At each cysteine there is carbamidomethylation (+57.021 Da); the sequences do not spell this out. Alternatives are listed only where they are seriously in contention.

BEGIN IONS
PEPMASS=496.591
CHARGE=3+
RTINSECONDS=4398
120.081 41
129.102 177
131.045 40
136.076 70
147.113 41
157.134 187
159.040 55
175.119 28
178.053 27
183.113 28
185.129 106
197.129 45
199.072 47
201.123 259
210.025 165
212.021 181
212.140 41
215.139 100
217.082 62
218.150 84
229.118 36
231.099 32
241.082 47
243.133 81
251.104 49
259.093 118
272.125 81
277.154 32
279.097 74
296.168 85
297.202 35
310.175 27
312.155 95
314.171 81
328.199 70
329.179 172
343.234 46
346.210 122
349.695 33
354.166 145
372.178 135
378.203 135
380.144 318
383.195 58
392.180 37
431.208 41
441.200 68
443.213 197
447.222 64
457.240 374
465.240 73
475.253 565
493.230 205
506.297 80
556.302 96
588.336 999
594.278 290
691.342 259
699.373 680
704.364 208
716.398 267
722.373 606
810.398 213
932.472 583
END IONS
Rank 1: ALEELSEQLEQAK
Confidence: 0.99
Mods: none | Calculated monoisotopic mass: 1486.7515 Da | Organism: Homo sapiens | Peptide ends: one end was not made by the enzyme | Residues whose order the peaks leave open: A1-L2, S6-E7
Peak identities: y5 = 588.34, y6-NH3 = 699.37, y8 = 932.47, y4 = 475.25, y4-H2O = 457.24, y6 = 716.40, y2-NH3 = 201.12, b4 = 443.21, a2 = 157.13, y1-H2O = 129.10, y3-NH3 = 329.18, int(LEE-H2O) = 354.17, int(LEE) = 372.18, y3 = 346.21, int(EE) = 259.09, b2 = 185.13, int(LE-CO) = 215.14, b5 = 556.30, y2 = 218.15, b3 = 314.17, int(LE) = 243.13, y3-H2O = 328.20, int(SE) = 217.08, int(EE-H2O) = 241.08, int(SE-H2O) = 199.07, y1 = 147.11, y6-H2O++ = 349.70, int(EE-CO) = 231.10

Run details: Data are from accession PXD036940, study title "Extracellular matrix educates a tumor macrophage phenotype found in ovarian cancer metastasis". organism=Homo sapiens. The study asks whether the tumor extracellular matrix directly educates tumor-associated macrophage phenotypes in ovarian cancer omental metastasis. Patient metastatic tissues were decellularized, and their ECM composition was profiled by ECM-focused proteomics; these profiles were grouped into ECM composition groups and related to disease score and immune cell counts. Monocytes were then cultured on the decellularized tissues. Protease used: trypsin. The instrument used was Q Exactive.